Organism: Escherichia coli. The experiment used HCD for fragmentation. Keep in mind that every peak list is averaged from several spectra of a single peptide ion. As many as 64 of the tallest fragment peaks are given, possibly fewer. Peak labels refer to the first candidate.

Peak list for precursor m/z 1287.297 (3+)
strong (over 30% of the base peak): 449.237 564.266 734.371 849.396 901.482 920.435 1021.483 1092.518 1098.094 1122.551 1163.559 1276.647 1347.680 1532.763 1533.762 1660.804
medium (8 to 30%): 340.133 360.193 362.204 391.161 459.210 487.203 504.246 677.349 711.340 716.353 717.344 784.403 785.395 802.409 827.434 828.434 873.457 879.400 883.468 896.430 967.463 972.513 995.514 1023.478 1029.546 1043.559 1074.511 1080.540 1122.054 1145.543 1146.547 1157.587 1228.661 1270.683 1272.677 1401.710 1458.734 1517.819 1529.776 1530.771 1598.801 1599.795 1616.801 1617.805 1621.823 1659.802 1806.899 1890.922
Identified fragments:
362.20: y3 +NTK
449.24: y4 +S
564.27: y5 +D
677.35: y6 +I
734.37: y7 +G
849.40: y8 +N[+0.9840]
920.44: y9 +A
1021.48: y10 +T
1092.52: y11 +A
1163.56: y12 +A
1276.65: y13 +L
1347.68: y14 +A
1532.76: y16 +GQ
1660.80: y17 +Q
1890.92: y19 +TQ[+0.9840]
1122.55: y23^2
391.16: b4
504.25: b5 +L
802.41: b8 +GQL
901.48: b9 +V
972.51: b10 +A
1029.55: b11 +G
1157.59: b12 +Q
1270.68: b13 +I
1401.71: b14 +M
1529.78: b15 +Q
1616.80: b16 +S
716.35: y7-H2O
717.34: y7-NH3
1074.51: y11-H2O
1145.54: y12-H2O
1146.55: y12-NH3
1458.73: y15-NH3
784.40: b8-H2O
785.40: b8-NH3
883.47: b9-H2O
1598.80: b16-H2O
1599.80: b16-NH3
1530.77: b15 13C
1533.76: y16 13C
1617.81: b16 13C
Likeliest peptide: FAGDLGQLVAGQIMQSPAGQTQ[+0.9840]QGQALAATAN[+0.9840]GIDSNTK, tentative, 55%; alternatively FAGDLGQLVAGQIMQSPAGQ[+0.9840]TQQGQALAATAN[+0.9840]GIDSNTK, speculative, 20%; alternatively FAGDLGQLVAGQIMQ[+0.9840]SPAGQTQQGQALAATAN[+0.9840]GIDSNTK, speculative, 15%; alternatively FAGDLGQLVAGQIMQSPAGQTQQ[+0.9840]GQALAATAN[+0.9840]GIDSNTK, speculative, 5%